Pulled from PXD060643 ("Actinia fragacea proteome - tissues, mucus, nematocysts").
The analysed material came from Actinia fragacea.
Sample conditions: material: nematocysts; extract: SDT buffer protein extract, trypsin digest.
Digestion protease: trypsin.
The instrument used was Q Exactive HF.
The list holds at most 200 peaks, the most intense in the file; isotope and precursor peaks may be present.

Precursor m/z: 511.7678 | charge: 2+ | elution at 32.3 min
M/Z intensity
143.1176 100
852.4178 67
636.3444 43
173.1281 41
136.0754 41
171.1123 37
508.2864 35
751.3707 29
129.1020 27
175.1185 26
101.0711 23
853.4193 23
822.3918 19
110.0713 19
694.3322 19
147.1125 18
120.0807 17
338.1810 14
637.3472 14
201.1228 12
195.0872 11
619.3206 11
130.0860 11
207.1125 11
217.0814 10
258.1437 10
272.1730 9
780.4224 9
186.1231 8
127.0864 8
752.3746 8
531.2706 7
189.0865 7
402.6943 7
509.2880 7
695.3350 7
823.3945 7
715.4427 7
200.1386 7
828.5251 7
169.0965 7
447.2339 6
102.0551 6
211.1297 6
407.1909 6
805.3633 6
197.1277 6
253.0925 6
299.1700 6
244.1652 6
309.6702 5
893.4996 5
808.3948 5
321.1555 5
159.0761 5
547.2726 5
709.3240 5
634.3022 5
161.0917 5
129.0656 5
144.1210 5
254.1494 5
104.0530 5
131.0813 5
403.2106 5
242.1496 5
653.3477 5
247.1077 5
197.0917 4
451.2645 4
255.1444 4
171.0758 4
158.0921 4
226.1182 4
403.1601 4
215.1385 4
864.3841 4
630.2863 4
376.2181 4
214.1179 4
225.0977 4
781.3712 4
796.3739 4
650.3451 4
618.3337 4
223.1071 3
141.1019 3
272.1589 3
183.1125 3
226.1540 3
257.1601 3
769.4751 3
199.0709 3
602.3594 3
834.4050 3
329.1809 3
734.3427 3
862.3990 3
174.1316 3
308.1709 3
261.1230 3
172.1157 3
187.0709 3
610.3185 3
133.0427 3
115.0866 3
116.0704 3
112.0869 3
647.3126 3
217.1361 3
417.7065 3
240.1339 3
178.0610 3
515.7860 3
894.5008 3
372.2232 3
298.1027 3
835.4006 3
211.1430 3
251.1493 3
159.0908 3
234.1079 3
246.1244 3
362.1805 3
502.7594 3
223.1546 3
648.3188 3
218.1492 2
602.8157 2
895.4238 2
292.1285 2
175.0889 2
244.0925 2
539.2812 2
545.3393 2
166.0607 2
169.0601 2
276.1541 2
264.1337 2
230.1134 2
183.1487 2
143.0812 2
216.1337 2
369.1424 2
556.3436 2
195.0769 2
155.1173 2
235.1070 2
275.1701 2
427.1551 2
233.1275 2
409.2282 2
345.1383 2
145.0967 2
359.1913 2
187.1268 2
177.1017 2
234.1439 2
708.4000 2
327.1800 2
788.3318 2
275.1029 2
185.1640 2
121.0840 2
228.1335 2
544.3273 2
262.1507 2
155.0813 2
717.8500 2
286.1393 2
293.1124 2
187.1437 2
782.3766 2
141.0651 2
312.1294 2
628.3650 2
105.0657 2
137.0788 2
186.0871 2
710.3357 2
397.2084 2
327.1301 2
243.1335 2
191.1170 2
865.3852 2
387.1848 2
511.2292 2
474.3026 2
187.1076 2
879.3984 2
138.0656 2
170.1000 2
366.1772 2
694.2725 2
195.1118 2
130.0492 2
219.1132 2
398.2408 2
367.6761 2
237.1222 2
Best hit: GITDQGLYR
ID confidence: confident
Molecular formula: C44H71N13O15
Calculated monoisotopic mass: 1021.5193 Da
Bond coverage: 7 of 8
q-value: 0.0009
Observed mass: 1021.521 Da
Fragment ions: 175.1185 y1, 338.1810 y2, 451.2645 y3, 508.2864 y4, 636.3444 y5, 751.3707 y6, 852.4178 y7, 171.1123 b2, 272.1589 b3, 387.1848 b4, 158.0921 y1-NH3, 321.1555 y2-NH3, 619.3206 y5-NH3, 734.3427 y6-NH3, 367.6761 y6-NH3++, 834.4050 y7-H2O, 417.7065 y7-H2O++, 254.1494 b3-H2O, 143.1176 a2, 244.1652 a3, 359.1913 a4, 502.7594 p-H2O++, 186.0871 QG internal, 187.1437 IT-CO internal, 189.0865 TD-CO internal, 197.1277 IT-H2O internal, 199.0709 TD-H2O internal, 215.1385 IT internal, 217.0814 TD internal, 244.0925 DQ internal, 299.1700 QGL internal, 327.1301 TDQ-H2O internal, 345.1383 TDQ internal, 101.0711 immonium Q, 112.0869 immonium R-NH3, 136.0754 immonium Y, 137.0788 immonium Y isotope, 144.1210 a2 isotope, 172.1157 b2 isotope, 509.2880 y4 isotope, 637.3472 y5 isotope, 752.3746 y6 isotope, 853.4193 y7 isotope